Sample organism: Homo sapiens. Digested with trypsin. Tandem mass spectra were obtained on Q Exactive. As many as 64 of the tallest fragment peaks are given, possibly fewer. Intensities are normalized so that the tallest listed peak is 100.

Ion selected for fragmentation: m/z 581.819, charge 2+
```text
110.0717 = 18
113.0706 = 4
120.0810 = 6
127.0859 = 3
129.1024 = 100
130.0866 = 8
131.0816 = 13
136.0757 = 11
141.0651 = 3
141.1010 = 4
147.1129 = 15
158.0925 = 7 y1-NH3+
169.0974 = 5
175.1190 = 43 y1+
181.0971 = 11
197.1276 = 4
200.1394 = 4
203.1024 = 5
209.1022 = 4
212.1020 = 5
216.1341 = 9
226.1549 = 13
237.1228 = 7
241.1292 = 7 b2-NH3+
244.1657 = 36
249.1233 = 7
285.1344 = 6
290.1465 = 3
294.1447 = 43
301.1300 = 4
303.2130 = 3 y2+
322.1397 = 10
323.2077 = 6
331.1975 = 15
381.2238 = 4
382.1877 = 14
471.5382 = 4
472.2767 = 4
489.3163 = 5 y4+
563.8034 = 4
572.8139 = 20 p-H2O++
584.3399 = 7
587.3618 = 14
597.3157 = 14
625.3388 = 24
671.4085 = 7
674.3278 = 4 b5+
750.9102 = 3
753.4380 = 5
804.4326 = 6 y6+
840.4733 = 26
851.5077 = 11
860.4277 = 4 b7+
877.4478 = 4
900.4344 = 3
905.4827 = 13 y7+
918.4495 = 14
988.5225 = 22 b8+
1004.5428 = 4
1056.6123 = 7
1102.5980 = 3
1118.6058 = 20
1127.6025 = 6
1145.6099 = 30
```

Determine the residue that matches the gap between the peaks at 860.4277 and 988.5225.
Here the gap is 128.0948, a match for lysine (K) with its residue mass of 128.0950.

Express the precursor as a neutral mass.
Taking the proton mass 1.00728 off the m/z and then multiplying by 2 gives 1161.623 Da.

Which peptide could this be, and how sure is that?
1. TRTWESVKR: 99%

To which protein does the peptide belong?
ADP-sugar pyrophosphatase (NUDT5, Q9UKK9), residues 43 to 51.

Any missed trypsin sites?
2 found, after R2 and K8.

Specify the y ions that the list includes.
y1, y2, y4, y6 and y7.